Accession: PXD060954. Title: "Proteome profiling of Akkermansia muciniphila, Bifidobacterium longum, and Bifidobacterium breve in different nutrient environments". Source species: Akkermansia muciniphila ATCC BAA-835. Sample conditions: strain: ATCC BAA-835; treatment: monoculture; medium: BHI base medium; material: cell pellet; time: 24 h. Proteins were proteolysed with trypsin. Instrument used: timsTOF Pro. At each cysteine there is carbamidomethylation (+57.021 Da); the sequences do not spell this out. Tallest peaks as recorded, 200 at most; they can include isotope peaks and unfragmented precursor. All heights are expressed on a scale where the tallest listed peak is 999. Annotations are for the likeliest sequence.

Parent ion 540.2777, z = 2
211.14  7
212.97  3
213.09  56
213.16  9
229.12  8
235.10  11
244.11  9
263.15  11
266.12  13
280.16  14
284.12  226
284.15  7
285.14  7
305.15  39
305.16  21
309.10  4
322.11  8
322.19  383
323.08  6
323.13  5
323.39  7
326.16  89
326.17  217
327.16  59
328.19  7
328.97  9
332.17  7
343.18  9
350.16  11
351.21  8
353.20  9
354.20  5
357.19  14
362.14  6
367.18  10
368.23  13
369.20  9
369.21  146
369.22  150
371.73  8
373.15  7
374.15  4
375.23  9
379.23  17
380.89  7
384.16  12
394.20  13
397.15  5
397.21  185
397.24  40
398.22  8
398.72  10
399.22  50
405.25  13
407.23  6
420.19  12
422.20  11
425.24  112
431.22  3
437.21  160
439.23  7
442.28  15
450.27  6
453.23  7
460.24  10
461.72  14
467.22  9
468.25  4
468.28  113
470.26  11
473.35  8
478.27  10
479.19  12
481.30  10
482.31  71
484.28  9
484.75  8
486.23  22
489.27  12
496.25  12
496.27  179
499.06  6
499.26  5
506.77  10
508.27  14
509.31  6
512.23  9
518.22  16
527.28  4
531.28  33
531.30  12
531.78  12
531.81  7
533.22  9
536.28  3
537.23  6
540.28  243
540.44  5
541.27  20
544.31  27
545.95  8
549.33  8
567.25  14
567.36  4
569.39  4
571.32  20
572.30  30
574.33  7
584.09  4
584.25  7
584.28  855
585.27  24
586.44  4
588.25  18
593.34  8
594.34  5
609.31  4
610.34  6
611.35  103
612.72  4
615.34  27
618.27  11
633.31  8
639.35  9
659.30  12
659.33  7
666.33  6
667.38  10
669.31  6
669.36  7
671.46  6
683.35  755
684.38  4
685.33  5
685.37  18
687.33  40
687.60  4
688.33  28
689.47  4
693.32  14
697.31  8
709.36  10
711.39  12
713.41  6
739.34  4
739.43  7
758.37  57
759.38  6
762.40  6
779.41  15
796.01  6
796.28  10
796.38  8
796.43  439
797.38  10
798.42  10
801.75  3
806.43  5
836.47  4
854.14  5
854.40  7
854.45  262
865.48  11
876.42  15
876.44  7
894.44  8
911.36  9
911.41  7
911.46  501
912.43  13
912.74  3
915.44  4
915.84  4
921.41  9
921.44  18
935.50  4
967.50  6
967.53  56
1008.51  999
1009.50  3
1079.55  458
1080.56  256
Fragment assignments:
322.19,y2
437.21,y3
584.28,y4
683.35,y5
796.43,y6
398.72,y6++
911.46,y7
1008.51,y8
284.12,b3
397.21,b4
496.27,b5
758.37,b7
305.16,y2-NH3
420.19,y3-NH3
779.41,y6-NH3
894.44,y7-NH3
478.27,b5-H2O
369.21,a4
468.28,a5
531.28,precursor-H2O++
540.28,precursor++
1079.55,precursor
213.09,internal PD
326.17,internal PDL
425.24,internal PDLV
687.33,internal PDLVFD
531.78,precursor-H2O++ iso1
688.33,internal PDLVFD iso1
759.38,b7 iso1
1080.56,precursor iso1
What it could be:
1. APDLVFDFR: toss-up, 50%
2. APDIVFDFR: toss-up, 50%
Measured neutral mass: 1078.541 Da